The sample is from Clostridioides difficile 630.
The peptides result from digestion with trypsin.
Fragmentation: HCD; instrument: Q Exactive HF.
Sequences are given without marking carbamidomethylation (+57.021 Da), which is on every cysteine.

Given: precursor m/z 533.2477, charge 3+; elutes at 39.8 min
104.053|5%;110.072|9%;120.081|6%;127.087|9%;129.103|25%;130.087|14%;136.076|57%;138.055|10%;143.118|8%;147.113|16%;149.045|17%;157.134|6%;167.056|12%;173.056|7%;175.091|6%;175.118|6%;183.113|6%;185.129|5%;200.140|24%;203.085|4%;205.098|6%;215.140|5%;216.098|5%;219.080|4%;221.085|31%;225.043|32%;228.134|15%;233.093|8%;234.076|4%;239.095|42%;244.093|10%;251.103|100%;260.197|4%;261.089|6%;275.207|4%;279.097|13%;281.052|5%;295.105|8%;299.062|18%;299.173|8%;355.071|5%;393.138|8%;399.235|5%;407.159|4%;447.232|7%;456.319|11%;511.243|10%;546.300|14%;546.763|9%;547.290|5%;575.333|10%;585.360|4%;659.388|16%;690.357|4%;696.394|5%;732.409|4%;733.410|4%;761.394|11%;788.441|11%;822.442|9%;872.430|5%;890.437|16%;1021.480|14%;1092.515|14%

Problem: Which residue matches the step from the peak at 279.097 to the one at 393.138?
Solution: Gap: 114.041 | Match: asparagine (N) | Residue mass: 114.043

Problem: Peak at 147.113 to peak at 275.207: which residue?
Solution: gap=128.094; residue=lysine (K); residue mass=128.095

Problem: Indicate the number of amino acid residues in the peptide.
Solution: A total of 13 residues.

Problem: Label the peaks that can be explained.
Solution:
104.053	imm. M
110.072	imm. H
129.103	y1-18
130.087	y1-17
136.076	imm. Y
147.113	y1
157.134	int. LA-28
175.091	int. AM-28
185.129	int. LA
200.140	int. NL-28
203.085	int. AM
228.134	int. NL
251.103	a2
261.089	b2-18
275.207	y2
279.097	b2
299.173	int. NLA
393.138	b3
511.243	y8^2
546.763	y9^2
575.333	y4
690.357	y5
761.394	y6
872.430	y7-18
890.437	y7
1021.480	y8
1092.515	y9

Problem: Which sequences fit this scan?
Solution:
1. DYNLAMEADHYKK, confident
Apparently also in the isolation window: DGAYIVNTGR (2+), giving b2 173.056, y1 175.118, b3 244.093, b4 407.159, y4 447.232, y5 546.300, y6 659.388, y7 822.442